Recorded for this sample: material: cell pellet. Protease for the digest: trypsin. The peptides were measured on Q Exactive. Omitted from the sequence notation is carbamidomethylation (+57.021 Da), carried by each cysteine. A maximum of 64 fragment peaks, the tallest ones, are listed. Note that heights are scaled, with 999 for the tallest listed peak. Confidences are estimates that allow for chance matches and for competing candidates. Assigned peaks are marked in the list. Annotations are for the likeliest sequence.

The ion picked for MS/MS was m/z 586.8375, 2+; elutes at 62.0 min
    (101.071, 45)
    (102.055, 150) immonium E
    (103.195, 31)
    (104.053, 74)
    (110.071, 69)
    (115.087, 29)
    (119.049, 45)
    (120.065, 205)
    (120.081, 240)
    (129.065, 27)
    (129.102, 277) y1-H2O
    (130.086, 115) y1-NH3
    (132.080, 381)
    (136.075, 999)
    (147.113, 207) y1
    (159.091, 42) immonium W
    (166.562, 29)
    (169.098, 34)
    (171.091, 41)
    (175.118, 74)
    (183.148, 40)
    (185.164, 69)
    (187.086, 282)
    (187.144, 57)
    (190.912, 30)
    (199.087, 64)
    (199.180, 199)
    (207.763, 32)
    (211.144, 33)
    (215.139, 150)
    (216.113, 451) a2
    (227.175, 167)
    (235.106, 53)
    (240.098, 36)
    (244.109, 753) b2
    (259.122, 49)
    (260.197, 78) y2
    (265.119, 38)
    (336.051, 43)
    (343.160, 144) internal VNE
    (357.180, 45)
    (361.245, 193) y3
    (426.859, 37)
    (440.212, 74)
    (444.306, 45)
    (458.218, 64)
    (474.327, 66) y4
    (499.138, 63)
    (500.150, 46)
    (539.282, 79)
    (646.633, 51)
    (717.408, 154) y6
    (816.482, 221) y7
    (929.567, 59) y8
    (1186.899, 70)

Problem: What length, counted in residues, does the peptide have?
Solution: Length: 10 residues.

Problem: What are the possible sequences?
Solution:
- GWIVNEITIK | 0.99